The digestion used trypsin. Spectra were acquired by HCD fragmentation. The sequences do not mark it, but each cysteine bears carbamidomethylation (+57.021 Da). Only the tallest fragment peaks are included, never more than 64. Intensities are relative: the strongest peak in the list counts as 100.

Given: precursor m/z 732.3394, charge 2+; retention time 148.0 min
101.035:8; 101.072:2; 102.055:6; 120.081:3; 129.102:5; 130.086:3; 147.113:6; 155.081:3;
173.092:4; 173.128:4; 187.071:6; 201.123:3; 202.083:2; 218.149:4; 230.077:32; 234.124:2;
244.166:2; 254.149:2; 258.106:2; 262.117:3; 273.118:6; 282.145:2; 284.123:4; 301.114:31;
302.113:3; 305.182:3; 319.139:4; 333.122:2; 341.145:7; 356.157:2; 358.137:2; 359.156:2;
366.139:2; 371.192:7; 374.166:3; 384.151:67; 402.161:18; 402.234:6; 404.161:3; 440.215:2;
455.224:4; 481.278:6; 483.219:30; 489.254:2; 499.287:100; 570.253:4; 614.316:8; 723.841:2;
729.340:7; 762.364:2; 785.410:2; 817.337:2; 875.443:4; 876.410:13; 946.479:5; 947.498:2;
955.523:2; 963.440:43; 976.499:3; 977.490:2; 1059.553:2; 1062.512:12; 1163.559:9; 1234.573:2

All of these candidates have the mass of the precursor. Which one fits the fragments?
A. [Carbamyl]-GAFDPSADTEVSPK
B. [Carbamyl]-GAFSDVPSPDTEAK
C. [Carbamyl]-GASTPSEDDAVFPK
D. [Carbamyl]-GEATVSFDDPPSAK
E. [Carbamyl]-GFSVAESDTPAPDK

D

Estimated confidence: 99%
Peak assignments: 101.035 (b1); 102.055 (immonium E); 120.081 (immonium F); 129.102 (y1-H2O); 130.086 (y1-NH3); 147.113 (y1); 155.081 (internal AT-H2O); 173.092 (internal AT); 201.123 (y2-NH3); 202.083 (a2); 218.149 (y2); 230.077 (b2); 273.118 (a3); 282.145 (internal PPS); 301.114 (b3); 305.182 (y3); 374.166 (a4); 384.151 (b4-H2O); 402.161 (b4); 402.234 (y4); 481.278 (y5-H2O); 483.219 (b5-H2O); 499.287 (y5); 570.253 (b6-H2O); 614.316 (y6); 729.340 (y7); 876.410 (y8); 963.440 (y9); 1062.512 (y10); 1163.559 (y11)